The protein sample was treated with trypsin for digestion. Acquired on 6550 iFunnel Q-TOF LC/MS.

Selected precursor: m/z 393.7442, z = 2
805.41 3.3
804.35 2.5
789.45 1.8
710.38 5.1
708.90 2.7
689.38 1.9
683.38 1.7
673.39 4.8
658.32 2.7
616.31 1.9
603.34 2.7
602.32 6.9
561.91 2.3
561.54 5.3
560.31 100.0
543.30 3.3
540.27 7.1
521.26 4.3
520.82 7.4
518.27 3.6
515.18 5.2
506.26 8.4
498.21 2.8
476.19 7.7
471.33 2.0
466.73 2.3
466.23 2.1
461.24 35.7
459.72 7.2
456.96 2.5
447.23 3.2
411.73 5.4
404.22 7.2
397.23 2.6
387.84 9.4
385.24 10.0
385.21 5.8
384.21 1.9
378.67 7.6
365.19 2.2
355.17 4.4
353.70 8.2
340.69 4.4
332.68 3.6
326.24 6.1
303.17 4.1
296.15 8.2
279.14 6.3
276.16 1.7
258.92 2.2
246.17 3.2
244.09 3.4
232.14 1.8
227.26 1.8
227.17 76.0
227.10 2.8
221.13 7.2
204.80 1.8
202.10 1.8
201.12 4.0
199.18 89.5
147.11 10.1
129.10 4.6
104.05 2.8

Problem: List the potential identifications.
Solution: LIVGTAGR (prob. 99%)

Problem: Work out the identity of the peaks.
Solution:
a2	199.18
b2	227.17
y2	232.14
y3	303.17
b3	326.24
y4	404.22
y5	461.24
y6	560.31
y7	673.39

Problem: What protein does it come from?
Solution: Mitotic checkpoint protein BUB3 (BUB3, O43684), residues 150 to 157.

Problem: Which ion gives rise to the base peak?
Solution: The ion at m/z 560.31 is y6, corresponding to the last 6 residues (VGTAGR), charge 1+.